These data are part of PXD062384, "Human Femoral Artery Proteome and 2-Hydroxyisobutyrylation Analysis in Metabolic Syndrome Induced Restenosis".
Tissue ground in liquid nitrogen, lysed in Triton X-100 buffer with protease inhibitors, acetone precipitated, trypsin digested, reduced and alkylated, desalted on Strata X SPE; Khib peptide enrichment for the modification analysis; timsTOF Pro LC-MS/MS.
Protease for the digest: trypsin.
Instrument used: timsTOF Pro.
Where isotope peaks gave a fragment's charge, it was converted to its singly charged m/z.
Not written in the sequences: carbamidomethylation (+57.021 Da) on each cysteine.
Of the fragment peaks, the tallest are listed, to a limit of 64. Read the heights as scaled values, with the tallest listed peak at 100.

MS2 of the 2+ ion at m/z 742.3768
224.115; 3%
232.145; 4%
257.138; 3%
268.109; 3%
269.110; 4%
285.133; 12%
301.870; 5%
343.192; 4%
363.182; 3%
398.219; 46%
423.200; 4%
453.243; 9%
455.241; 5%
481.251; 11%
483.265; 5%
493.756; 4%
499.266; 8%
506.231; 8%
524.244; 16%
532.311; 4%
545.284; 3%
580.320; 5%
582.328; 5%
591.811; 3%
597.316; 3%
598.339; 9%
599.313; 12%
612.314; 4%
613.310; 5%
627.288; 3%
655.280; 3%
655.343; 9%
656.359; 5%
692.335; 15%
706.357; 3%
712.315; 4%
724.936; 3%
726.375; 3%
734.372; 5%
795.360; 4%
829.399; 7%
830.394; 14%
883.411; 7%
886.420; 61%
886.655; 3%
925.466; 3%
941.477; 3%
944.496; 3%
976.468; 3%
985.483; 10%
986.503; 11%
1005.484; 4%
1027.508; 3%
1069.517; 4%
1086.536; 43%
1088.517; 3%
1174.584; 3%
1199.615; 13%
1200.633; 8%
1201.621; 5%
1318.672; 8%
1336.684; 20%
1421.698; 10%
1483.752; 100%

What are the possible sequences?
FHITVGHETVMGR 99%

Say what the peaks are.
232.145	y2
257.138	a2
285.133	b2
363.182	y3
398.219	b3
423.200	int(VGHE)
481.251	b4-H2O
499.266	b4
545.284	y5-H2O
580.320	b5-H2O
591.811	y11-NH3 2+
598.339	b5
655.343	b6
692.335	y6
829.399	y7
886.420	y8
985.483	y9
1069.517	y10-NH3
1086.536	y10
1199.615	y11
1318.672	y12-H2O
1336.684	y12
1483.752	precursor

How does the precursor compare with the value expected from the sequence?
A theoretical m/z of 742.3774 puts the error at -0.8 ppm.

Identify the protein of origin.
Selenocysteine-specific elongation factor (EEFSEC, P57772), residues 335 to 347.

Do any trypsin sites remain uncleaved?
No.